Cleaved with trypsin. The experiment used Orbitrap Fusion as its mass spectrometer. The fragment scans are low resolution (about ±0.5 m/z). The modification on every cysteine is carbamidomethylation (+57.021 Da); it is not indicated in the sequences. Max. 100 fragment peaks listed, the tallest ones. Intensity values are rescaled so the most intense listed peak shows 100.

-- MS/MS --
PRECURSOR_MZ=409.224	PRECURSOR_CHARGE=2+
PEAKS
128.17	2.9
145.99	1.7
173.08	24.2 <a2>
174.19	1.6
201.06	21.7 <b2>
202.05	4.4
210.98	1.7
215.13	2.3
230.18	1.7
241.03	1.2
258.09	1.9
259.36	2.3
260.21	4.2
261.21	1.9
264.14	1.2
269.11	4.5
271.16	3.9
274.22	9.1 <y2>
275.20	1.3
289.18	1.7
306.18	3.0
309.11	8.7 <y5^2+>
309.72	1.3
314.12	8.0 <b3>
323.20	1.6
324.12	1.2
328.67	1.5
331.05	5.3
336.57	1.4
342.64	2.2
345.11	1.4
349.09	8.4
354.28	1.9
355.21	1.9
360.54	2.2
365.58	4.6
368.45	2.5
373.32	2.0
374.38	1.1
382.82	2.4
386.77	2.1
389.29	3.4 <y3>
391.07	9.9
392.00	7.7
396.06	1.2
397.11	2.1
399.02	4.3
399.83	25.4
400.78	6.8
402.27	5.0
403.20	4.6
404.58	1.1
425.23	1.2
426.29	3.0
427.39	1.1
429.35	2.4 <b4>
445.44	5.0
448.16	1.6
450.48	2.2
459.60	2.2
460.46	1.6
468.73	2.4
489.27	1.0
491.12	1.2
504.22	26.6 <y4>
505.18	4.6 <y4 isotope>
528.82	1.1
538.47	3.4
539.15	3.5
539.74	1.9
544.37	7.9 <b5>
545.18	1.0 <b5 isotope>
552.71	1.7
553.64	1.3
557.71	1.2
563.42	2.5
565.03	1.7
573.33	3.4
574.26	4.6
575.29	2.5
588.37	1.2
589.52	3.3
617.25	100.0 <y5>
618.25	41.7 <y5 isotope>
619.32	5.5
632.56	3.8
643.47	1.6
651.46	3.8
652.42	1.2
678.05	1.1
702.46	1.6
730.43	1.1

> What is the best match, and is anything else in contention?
{"SLLDDVR": "98%"}

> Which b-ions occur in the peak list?
b2, b3, b4 and b5.